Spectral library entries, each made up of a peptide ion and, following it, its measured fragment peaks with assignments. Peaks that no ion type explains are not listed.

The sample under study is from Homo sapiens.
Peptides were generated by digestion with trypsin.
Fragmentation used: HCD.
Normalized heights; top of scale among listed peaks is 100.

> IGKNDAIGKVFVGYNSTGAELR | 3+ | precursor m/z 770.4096
-----
	mass=120.0804;height=7 immonium F
	mass=136.0752;height=26 immonium Y
	mass=175.1190;height=5 y1
	mass=186.1227;height=29 int. GK
	mass=219.1478;height=8 int. VF-CO
	mass=230.0761;height=5 int. ND
	mass=247.1433;height=8 int. VF
	mass=278.1101;height=4 int. YN
	mass=288.2007;height=38 y2
	mass=300.1519;height=5 int. DAI
	mass=301.1135;height=12 int. NDA
	mass=528.2755;height=8 b5
	mass=545.3000;height=12 y5
	mass=599.3060;height=8 b6
	mass=646.3456;height=11 y6
	mass=684.3990;height=8 a7
	mass=712.3975;height=22 b7
	mass=733.3734;height=46 y7
	mass=799.4088;height=7 y15²⁺
	mass=847.4215;height=41 y8
	mass=997.5085;height=9 y19-NH3²⁺
	mass=1010.4872;height=27 y9
	mass=1050.4987;height=10 y10-NH3
	mass=1067.5083;height=100 y10
	mass=1166.5677;height=22 y11
	mass=1313.6404;height=23 y12
-----
Conf.: near certain

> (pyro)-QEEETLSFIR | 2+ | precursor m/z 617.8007
-----
	mass=120.0807;height=2 immonium F
	mass=158.0925;height=2 y1-NH3
	mass=173.1287;height=3 int. LS-CO
	mass=175.1190;height=22 y1
	mass=201.1235;height=3 int. LS
	mass=213.0870;height=7 a2
	mass=223.0715;height=2 b2-H2O
	mass=231.0973;height=2 int. ET
	mass=235.1076;height=2 int. SF
	mass=241.0818;height=34 b2
	mass=259.0923;height=14 int. EE
	mass=271.1760;height=2 y2-NH3
	mass=288.2029;height=20 y2
	mass=342.1296;height=19 a3
	mass=352.1132;height=4 b3-H2O
	mass=360.1391;height=4 int. EET
	mass=370.1243;height=14 b3
	mass=435.2715;height=33 y3
	mass=481.1583;height=3 b4-H2O
	mass=499.1665;height=6 b4
	mass=504.2941;height=2 y4-H2O
	mass=522.3036;height=100 y4
	mass=582.2044;height=33 b5-H2O
	mass=600.2138;height=18 b5
	mass=608.7971;height=2 precursor-H2O²⁺
	mass=635.3876;height=36 y5
	mass=695.2876;height=12 b6-H2O
	mass=713.3010;height=1 b6
	mass=718.4236;height=1 y6-H2O
	mass=736.4347;height=34 y6
	mass=782.3186;height=3 b7-H2O
	mass=800.3318;height=2 b7
	mass=847.4645;height=4 y7-H2O
	mass=865.4786;height=8 y7
-----
Conf.: near certain

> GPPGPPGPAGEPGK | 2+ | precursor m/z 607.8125
-----
	mass=127.0869;height=68 a2
	mass=129.1026;height=7 y1-H2O
	mass=147.1133;height=5 y1
	mass=155.0815;height=52 b2
	mass=234.1233;height=7 b3-H2O
	mass=252.1341;height=6 b3
	mass=301.1873;height=37 y3
	mass=309.1556;height=7 b4
	mass=406.2106;height=8 b5
	mass=453.7372;height=13 y10²⁺
	mass=482.2489;height=6 y11²⁺
	mass=712.3629;height=10 y8
	mass=906.4695;height=42 y10
	mass=963.4826;height=13 y11
	mass=1060.5436;height=100 y12
-----
Conf.: near certain

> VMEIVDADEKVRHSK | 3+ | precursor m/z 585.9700
-----
	mass=102.0551;height=14 immonium E
	mass=104.0530;height=21 immonium M
	mass=110.0713;height=37 immonium H
	mass=112.0873;height=12 immonium R-NH3
	mass=129.1021;height=88 y1-H2O
	mass=130.0857;height=14 y1-NH3
	mass=147.1127;height=26 y1
	mass=203.1210;height=100 a2
	mass=216.1360;height=12 y2-H2O
	mass=231.1159;height=37 b2
	mass=360.1592;height=18 b3
	mass=535.2913;height=20 y9²⁺
	mass=592.8038;height=18 y10²⁺
	mass=642.3372;height=46 y11²⁺
	mass=698.8799;height=31 y12²⁺
	mass=699.3841;height=32 y12²⁺+i
	mass=763.4016;height=85 y13²⁺
	mass=828.9207;height=31 y14²⁺
	mass=1184.6106;height=13 y10
-----
Conf.: near certain